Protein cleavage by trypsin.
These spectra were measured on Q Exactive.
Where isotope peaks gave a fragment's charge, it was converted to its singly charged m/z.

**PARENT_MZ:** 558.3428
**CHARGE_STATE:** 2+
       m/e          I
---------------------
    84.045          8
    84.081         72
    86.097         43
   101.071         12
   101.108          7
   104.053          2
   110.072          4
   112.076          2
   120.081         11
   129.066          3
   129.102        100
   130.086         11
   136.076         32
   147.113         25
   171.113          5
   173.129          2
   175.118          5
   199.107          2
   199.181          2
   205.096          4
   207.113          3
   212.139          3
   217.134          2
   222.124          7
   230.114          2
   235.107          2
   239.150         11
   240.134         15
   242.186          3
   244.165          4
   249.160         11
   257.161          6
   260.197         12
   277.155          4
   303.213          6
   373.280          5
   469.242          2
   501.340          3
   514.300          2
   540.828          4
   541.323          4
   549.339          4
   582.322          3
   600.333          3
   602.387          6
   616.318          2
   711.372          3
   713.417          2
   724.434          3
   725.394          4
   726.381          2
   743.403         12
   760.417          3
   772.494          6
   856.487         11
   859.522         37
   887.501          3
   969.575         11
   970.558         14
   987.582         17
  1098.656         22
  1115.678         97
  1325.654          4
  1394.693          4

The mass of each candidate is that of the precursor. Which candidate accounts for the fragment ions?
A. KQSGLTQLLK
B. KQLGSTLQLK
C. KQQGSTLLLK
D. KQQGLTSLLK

Answer: A
b and y ions that find a matching peak: 13 for A, 10 for B, 9 for C and 9 for D.

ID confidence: 0.99
Explained peaks:
mz,ion
84.045,imm(Q-NH3)
84.081,imm(K-NH3)
86.097,imm(L/I)
101.071,imm(Q)
101.108,a1
129.102,y1-H2O
130.086,y1-NH3
147.113,y1
239.150,b2-H2O
240.134,b2-NH3
242.186,y2-H2O
257.161,b2
260.197,y2
373.280,y3
501.340,y4
514.300,b5
549.339,precursor-H2O++
602.387,y5
725.394,b7-H2O
726.381,b7-NH3
743.403,b7
772.494,y7
856.487,b8
859.522,y8
969.575,b9
970.558,y9-NH3
987.582,y9
1115.678,precursor